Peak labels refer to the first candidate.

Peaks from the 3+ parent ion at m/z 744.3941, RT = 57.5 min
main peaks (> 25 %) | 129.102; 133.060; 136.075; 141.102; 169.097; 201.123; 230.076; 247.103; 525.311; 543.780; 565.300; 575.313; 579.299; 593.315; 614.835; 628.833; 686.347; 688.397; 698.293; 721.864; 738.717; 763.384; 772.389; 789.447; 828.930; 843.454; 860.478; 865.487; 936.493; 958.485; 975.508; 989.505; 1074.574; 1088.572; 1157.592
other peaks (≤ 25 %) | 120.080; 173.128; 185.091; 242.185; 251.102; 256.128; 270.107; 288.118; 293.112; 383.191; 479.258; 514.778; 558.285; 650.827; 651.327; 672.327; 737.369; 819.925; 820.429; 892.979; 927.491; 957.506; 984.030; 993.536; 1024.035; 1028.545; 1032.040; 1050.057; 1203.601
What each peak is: y_1 = 133.06; immonium Y = 136.08; a_2 = 141.10; b_2 = 169.10; int(SL-CO) = 173.13; int(PS) = 185.09; int(SL) = 201.12; y_2-NH3 = 230.08; int(LK) = 242.19; y_2 = 247.10; b_3 = 256.13; int(DAT-H2O) = 270.11; int(DAT) = 288.12; int(YE) = 293.11; b_9^2 = 514.78; b_5 = 525.31; y_5-NH3 = 558.29; y_5 = 575.31; b_10^2 = 579.30; b_11^2 = 628.83; b_12^2 = 686.35; y_6 = 688.40; b_13^2 = 721.86; precursor-NH3^3 = 738.72; b_14-H2O^2 = 763.38; b_14^2 = 772.39; y_7 = 789.45; b_15-H2O^2 = 819.93; b_15-H2O^2+i = 820.43; b_15^2 = 828.93; y_8-NH3 = 843.45; y_8 = 860.48; b_8 = 865.49; b_16^2 = 892.98; b_17-H2O^2 = 927.49; b_17^2 = 936.49; y_9-H2O = 957.51; y_9-NH3 = 958.49; y_9 = 975.51; b_18-H2O^2 = 984.03; b_9 = 1028.55; y_18^2 = 1032.04; b_19^2 = 1050.06; y_10 = 1074.57; b_10 = 1157.59
Interpretation: APSLRPKDYEVDATLKSLNN
Estimated confidence: 0.99
Mods: none
Formula: C97H159N27O33
Explained intensity: 75%
From protein: Collagen alpha-2(I) chain (COL1A2, P08123)
Residues: 1125-1144
Species: Homo sapiens

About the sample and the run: Source organism: Homo sapiens. Sample conditions: material: tumor tissue; clinical group: clear cell renal cell carcinoma; extract: HLA class II peptides (Tü39 and L243 immunoprecipitation). The peptides were measured without protease digestion. Data were collected with HCD fragmentation on LTQ Orbitrap.